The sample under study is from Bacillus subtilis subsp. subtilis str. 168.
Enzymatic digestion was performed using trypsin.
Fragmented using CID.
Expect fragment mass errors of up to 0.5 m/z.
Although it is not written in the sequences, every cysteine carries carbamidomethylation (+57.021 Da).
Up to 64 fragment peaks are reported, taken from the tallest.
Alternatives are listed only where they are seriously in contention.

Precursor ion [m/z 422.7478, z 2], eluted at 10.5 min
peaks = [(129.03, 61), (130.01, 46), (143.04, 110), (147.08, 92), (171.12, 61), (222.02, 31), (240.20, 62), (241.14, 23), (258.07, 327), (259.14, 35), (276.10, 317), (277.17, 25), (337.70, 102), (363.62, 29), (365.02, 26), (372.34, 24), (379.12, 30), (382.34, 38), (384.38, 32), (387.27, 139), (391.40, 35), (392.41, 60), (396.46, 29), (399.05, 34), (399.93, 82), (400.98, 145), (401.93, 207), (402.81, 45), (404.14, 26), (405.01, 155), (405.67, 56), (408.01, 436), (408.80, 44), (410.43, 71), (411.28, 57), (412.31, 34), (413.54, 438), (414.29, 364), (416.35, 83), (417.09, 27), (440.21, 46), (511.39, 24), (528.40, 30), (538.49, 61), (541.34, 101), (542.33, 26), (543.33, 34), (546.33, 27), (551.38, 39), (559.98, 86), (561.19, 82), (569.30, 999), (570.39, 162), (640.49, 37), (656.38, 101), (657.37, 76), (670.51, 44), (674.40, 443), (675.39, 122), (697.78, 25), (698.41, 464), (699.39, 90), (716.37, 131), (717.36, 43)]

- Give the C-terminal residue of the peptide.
  K, that is, lysine.

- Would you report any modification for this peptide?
  None to report.

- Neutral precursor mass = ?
  843.481 Da, from (m/z − 1.00728) × 2.

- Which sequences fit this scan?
  1. AVLREEK	firm

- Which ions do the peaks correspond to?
  147.08	y1 +K
276.10	y2 +E
674.40	y5 +LRE
337.70	y5^2
387.27	y6^2 +V
171.12	b2 +AV
440.21	b4 +LR
569.30	b5 +E
698.41	b6 +E
129.03	y1-18
258.07	y2-18
543.33	y4-18
656.38	y5-18
551.38	b5-18
143.04	a2
541.34	a5
413.54	p-18^2
570.39	b5 13C
675.39	y5 13C
699.39	b6 13C

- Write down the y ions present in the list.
  y1, y2, y5 and y6.

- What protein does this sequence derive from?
  Polyribonucleotide nucleotidyltransferase (pnp, P50849), residues 692 to 698.